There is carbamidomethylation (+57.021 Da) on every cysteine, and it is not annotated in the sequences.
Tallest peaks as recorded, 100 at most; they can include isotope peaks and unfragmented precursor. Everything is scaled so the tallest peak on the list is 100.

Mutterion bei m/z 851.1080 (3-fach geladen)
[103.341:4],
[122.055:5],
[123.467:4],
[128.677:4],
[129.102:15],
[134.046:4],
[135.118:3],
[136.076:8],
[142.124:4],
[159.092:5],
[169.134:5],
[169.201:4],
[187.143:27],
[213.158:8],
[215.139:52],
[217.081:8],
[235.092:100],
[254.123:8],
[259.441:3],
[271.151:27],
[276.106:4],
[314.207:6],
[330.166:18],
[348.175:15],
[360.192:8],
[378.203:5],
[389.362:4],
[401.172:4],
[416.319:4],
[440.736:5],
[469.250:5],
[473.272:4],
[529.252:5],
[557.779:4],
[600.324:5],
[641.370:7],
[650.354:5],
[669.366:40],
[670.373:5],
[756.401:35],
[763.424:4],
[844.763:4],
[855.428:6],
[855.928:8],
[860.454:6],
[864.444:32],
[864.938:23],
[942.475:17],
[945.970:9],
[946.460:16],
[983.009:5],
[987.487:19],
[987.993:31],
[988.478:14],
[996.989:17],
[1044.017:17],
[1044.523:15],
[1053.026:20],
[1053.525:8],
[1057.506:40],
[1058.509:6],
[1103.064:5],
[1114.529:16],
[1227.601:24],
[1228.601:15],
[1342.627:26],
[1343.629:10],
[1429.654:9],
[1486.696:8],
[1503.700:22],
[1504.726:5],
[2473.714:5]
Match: NRPTSISWDGLDSGKLYTLVLTD
Probability: 0.99
PTMs: none | Molecular formula: C113H179N29O38 | Precursor mass error: +2.2 ppm | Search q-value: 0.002 | Protein: Phosphatidylethanolamine-binding protein 1 (PEBP1, P30086) | Position in protein: 48-70 | Taxon: Homo sapiens
Annotated peaks:
  134.046 y_1
  136.076 immonium Y
  159.092 immonium W
  187.143 internal TL-CO
  213.158 internal LV
  215.139 internal TL
  217.081 y_2-H2O
  235.092 y_2
  254.123 b_2-NH3
  271.151 b_2
  314.207 internal TLV
  330.166 y_3-H2O
  348.175 y_3
  360.192 internal LYT-H2O
  378.203 internal LYT
  469.250 b_4
  529.252 b_9++
  641.370 a_6
  669.366 b_6
  670.373 b_6 13C
  756.401 b_7
  855.428 b_16-H2O++
  855.928 b_16-NH3++
  864.444 b_16++
  864.938 b_16++ 13C
  942.475 b_8
  945.970 b_17++
  987.487 b_18-H2O++
  987.993 b_18-NH3++
  1044.017 b_19-H2O++
  1044.523 b_19-H2O++ 13C
  1053.026 b_19++
  1053.525 b_19++ 13C
  1057.506 b_9
  1058.509 b_9 13C
  1114.529 b_10
  1227.601 b_11
  1228.601 b_11 13C
  1342.627 b_12
  1343.629 b_12 13C
  1429.654 b_13
  1486.696 b_14

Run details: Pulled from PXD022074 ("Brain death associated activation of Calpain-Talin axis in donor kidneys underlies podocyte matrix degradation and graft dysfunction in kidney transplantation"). Organism(s): Homo sapiens. Sample details: run type: fraction series; material: kidney cortex biopsy, pooled; fraction: gel slice 20. Proteolysis was carried out with trypsin. Tandem mass spectra were obtained on Q Exactive HF.